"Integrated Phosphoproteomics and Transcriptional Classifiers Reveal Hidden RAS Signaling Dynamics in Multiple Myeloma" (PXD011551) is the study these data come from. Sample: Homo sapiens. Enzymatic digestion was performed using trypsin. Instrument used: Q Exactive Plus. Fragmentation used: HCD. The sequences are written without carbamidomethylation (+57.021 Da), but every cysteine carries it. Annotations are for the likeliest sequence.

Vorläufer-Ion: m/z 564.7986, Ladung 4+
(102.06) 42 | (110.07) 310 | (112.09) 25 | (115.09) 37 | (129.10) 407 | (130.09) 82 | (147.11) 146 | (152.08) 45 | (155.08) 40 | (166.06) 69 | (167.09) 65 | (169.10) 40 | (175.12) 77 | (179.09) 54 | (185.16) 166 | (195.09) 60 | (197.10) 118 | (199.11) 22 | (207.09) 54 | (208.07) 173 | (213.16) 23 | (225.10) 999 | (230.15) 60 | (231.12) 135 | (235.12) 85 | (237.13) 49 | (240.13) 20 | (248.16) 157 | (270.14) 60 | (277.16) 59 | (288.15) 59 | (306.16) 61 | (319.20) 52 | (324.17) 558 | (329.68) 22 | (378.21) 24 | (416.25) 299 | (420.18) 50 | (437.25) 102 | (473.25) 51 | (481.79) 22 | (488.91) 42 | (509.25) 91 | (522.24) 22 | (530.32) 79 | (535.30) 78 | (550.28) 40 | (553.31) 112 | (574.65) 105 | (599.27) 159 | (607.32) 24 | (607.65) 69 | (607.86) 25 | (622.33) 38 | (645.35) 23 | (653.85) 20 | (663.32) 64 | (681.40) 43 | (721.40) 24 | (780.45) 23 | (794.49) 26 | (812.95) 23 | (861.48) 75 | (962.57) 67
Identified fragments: 147.11 y(1)+ +K | 248.16 y(2)+ +T | 319.20 y(3)+ +A | 416.25 y(4)+ +P | 553.31 y(5)+ +H | 277.16 y(5)++ | 681.40 y(6)+ +K | 794.49 y(7)+ +L | 962.57 y(9)+ +PA | 481.79 y(9)++ | 530.32 y(10)++ +P | 225.10 b(2)+ +SH | 324.17 b(3)+ +V | 437.25 b(4)+ +L | 522.24 b(9)++ | 599.27 b(11)++ +PG | 129.10 y(1)-H2O+ | 130.09 y(1)-NH3+ | 230.15 y(2)-H2O+ | 535.30 y(5)-H2O+ | 812.95 y(16)-H3PO4++ | 861.48 y(17)-H3PO4++ | 207.09 b(2)-H2O+ | 306.16 b(3)-H2O+ | 473.25 b(9)-H3PO4++ | 550.28 b(11)-H3PO4++ | 197.10 a(2)+ | 155.08 int PG | 169.10 int PA | 185.16 int VL-CO | 213.16 int VL | 235.12 int HP | 237.13 int HV | 270.14 int PAT | 102.06 imm(E) | 110.07 imm(H) | 112.09 imm(R-NH3)
Proposed peptide: SHVLPEGRS[Phospho]PGPPALKHPATK, 0.99
Modifications: phosphorylation on S9 | Molecular formula: C97H159N30O30P | Share of listed intensity explained: 77% | Backbone bonds with an ion: 13 of 20 | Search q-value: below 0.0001 | From protein: Interferon regulatory factor 2-binding protein 1 (IRF2BP1, Q8IU81) | Taxon: Homo sapiens | Precursor neutral mass: 2255.165 Da | Residues whose order the peaks leave open: S1-H2, P5-S9, P10-G11, P13-A14